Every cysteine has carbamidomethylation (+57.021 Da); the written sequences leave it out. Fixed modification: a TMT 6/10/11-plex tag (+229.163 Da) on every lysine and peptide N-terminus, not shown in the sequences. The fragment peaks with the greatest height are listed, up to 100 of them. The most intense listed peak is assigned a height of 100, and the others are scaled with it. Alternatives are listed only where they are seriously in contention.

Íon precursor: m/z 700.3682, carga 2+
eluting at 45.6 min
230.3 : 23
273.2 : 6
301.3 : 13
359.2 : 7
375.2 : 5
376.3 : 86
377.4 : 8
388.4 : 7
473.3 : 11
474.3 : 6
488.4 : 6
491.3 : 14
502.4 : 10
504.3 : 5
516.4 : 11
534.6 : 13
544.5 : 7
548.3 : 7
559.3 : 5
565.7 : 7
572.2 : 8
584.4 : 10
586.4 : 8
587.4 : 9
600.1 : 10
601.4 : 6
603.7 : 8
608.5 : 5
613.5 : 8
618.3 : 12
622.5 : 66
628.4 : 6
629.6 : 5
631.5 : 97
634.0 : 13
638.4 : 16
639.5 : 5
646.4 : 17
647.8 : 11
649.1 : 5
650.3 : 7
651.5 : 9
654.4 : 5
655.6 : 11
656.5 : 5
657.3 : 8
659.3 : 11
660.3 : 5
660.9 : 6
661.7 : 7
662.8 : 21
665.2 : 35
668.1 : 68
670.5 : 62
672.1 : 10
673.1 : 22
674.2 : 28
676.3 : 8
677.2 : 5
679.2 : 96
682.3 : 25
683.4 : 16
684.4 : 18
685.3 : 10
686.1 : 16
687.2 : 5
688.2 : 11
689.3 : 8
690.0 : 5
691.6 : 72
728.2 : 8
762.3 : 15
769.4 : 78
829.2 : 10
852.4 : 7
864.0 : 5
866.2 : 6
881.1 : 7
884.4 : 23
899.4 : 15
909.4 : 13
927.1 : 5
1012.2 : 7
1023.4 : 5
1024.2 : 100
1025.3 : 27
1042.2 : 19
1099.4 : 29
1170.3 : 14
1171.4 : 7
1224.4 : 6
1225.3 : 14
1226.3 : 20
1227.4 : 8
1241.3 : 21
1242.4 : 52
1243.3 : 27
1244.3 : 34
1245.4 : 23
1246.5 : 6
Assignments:
| m/z | ion |
|---|---|
| 376.3 | y1 |
| 491.3 | y2 |
| 638.4 | y3 |
| 769.4 | y4 |
| 884.4 | y5 |
| 1099.4 | y7 |
| 301.3 | b1 |
| 388.4 | b2 |
| 516.4 | b3 |
| 631.5 | b4 |
| 762.3 | b5 |
| 909.4 | b6 |
| 359.2 | y1-NH3 |
| 473.3 | y2-H2O |
| 273.2 | a1 |
| 488.4 | a3 |
| 691.6 | precursor-H2O++ |
| 377.4 | y1 isotope |
| 639.5 | y3 isotope |
What it could be: {"ASQDMFDK": "very high, 99%"}
Monoisotopic mass: 1398.7219 Da | Precursor error: -0.0 ppm | Intensity explained: 29% | Organism: Homo sapiens | Observed mass: 1398.722 Da | Residues whose order the peaks leave open: none

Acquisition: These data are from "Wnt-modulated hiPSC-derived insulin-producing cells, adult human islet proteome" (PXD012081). Sampled organism(s): Homo sapiens. Experimental condition: run type: fraction series; material: hiPSC-derived pancreatic endocrine cells and adult pancreatic islets (mixed in TMT pool); extract: basic pH reversed-phase peptide fraction. The protein sample was treated with trypsin for digestion. The peptide ions were fragmented by CID; the mass spectrometer was Orbitrap Fusion. Fragment masses are of low resolution, good to about 0.5 m/z.